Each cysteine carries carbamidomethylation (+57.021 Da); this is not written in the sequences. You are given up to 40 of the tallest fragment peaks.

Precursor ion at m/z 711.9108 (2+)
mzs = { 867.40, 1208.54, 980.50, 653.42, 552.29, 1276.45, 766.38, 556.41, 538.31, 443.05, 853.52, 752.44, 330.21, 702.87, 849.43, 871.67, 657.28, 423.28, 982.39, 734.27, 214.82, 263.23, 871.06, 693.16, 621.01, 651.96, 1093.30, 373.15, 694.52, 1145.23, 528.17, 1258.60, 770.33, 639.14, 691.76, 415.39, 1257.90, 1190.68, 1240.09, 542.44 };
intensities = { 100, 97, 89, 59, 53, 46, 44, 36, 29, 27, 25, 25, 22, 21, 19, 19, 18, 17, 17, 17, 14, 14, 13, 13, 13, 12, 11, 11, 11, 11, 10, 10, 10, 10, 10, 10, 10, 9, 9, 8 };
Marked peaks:
423.28,y3 +YLK
552.29,y4 +E
653.42,y5 +T
766.38,y6 +L
867.40,y7 +T
980.50,y8 +L
1208.54,y10 +DI
330.21,b3 +TID
443.05,b4 +I
556.41,b5 +L
657.28,b6 +T
770.33,b7 +L
871.67,b8 +T
1276.45,b11 +EYL
849.43,y7-H2O
1190.68,y10-H2O
538.31,b5-H2O
752.44,b7-H2O
853.52,b8-H2O
982.39,b9-H2O
1258.60,b11-H2O
528.17,a5
702.87,precursor-H2O^2
Rank 1: TIDILTLTEYLK, 0.99
Mods: none
Monoisotopic mass: 1421.8017 Da
Explained intensity: 80%
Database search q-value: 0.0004
Residues whose order the peaks leave open: T1-I2, Y10-L11

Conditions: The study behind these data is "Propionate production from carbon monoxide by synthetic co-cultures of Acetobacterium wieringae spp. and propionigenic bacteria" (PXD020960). Species in the dataset: Acetobacterium wieringae and Anaerotignum neopropionicum DSM 3847. Sample conditions: strain: Acetobacterium wieringae strain JM + Anaerotignum neopropionicum DSM 3847; material: cell pellet; treatment: carbon monoxide with 20 mM acetate; medium: basal medium with 1 mM formate, 0.1 g/L yeast extract, 20 mM acetate, CO/N2/CO2 (50:30:20) headspace; time: day 15; extract: SDS lysate, in-gel trypsin digest; fraction: gel slice 2. Digestion protease: trypsin. Tandem mass spectra were obtained on LTQ Orbitrap by means of CID fragmentation. Fragment masses are of low resolution, good to about 0.5 m/z.